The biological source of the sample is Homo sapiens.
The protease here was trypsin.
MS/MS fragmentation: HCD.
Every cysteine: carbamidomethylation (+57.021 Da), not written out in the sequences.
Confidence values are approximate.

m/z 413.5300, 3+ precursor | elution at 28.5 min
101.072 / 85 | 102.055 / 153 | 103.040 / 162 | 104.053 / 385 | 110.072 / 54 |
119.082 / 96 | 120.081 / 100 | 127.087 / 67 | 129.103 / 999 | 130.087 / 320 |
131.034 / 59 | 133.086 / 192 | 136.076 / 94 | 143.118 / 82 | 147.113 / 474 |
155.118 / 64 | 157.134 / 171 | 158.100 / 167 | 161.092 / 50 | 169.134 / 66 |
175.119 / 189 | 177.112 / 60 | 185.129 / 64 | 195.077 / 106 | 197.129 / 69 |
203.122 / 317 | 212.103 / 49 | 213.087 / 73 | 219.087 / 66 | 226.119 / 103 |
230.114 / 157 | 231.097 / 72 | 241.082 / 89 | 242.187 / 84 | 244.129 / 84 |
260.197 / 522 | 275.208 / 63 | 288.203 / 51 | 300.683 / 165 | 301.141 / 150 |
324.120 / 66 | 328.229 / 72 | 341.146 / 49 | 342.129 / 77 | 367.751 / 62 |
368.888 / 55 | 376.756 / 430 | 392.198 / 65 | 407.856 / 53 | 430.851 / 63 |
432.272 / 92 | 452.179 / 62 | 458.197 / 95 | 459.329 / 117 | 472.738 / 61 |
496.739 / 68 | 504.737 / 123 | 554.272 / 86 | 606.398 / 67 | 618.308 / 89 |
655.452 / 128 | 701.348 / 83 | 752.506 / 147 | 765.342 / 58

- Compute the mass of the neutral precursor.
  1237.568 Da = 3 × (m/z − 1.00728).

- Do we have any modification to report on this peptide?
  Yes, report oxidation on M5.

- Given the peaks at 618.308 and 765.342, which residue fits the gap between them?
  Difference 147.034, in line with methionine (M) with oxidation (residue mass 147.035).

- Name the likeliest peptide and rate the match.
  MVDKM[+15.9949]DQDLK
Assignment confidence: 99%
Lower-ranked matches: none found

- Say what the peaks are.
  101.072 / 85 immonium Q | 102.055 / 153 ? | 103.040 / 162 ? | 104.053 / 385 immonium M | 110.072 / 54 ? |
119.082 / 96 ? | 120.081 / 100 ? | 127.087 / 67 ? | 129.103 / 999 y1-H2O | 130.087 / 320 y1-NH3 |
131.034 / 59 ? | 133.086 / 192 ? | 136.076 / 94 ? | 143.118 / 82 ? | 147.113 / 474 y1 |
155.118 / 64 ? | 157.134 / 171 ? | 158.100 / 167 ? | 161.092 / 50 ? | 169.134 / 66 ? |
175.119 / 189 ? | 177.112 / 60 ? | 185.129 / 64 ? | 195.077 / 106 ? | 197.129 / 69 ? |
203.122 / 317 a2 | 212.103 / 49 ? | 213.087 / 73 ? | 219.087 / 66 ? | 226.119 / 103 ? |
230.114 / 157 ? | 231.097 / 72 ? | 241.082 / 89 ? | 242.187 / 84 y2-H2O | 244.129 / 84 ? |
260.197 / 522 y2 | 275.208 / 63 ? | 288.203 / 51 ? | 300.683 / 165 ? | 301.141 / 150 y5-NH3++ |
324.120 / 66 ? | 328.229 / 72 ? | 341.146 / 49 ? | 342.129 / 77 ? | 367.751 / 62 ? |
368.888 / 55 ? | 376.756 / 430 ? | 392.198 / 65 parent-CH4SO+++ | 407.856 / 53 parent-NH3+++ | 430.851 / 63 ? |
432.272 / 92 ? | 452.179 / 62 ? | 458.197 / 95 ? | 459.329 / 117 ? | 472.738 / 61 y8-CH4SO++ |
496.739 / 68 ? | 504.737 / 123 y8++ | 554.272 / 86 y9++ | 606.398 / 67 ? | 618.308 / 89 y5 |
655.452 / 128 ? | 701.348 / 83 y6-CH4SO | 752.506 / 147 ? | 765.342 / 58 y6

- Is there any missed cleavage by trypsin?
  1 skipped, after K4.

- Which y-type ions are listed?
  y1, y2, y5, y6, y8 and y9.

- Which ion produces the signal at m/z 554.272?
  The peak at m/z 554.272 is assigned to y9++, which represents the last 9 residues (VDKMDQDLK), charge 2+.

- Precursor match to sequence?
  The expected m/z is 413.5300, making the error -0.1 ppm.